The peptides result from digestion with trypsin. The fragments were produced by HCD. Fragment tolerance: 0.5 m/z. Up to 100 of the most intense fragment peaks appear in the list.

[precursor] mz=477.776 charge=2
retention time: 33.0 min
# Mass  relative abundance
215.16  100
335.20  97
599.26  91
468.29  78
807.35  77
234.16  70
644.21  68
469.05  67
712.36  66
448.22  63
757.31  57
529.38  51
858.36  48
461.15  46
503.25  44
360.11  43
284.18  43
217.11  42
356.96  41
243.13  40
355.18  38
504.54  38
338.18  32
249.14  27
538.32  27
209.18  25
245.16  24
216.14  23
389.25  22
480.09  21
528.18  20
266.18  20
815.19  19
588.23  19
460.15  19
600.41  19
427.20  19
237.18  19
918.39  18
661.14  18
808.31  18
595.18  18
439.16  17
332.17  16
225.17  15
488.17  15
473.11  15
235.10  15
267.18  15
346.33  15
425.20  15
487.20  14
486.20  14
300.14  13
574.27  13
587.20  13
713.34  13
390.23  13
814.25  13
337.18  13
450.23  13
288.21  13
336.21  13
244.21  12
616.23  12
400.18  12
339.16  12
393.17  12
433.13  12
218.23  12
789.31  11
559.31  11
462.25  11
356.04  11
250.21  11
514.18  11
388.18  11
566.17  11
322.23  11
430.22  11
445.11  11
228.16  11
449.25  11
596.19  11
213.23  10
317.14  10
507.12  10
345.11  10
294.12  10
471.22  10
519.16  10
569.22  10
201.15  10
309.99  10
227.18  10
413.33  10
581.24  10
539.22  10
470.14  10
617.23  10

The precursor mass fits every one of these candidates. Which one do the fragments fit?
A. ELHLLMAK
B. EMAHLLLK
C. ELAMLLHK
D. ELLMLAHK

ELLMLAHK, listed as D. The number of matched b and y ions is 8 for A, 6 for B, 7 for C and 13 for D.

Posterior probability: 0.99
Assigned peaks: 215.16 a2, 225.17 b2-H2O, 243.13 b2, 266.18 y2-H2O, 284.18 y2, 337.18 y3-H2O, 338.18 b3-H2O or y3-NH3, 355.18 y3, 356.04 y3 isotope, 356.96 y6^2+, 468.29 y4, 487.20 b4, 599.26 y5, 712.36 y6, 713.34 y6 isotope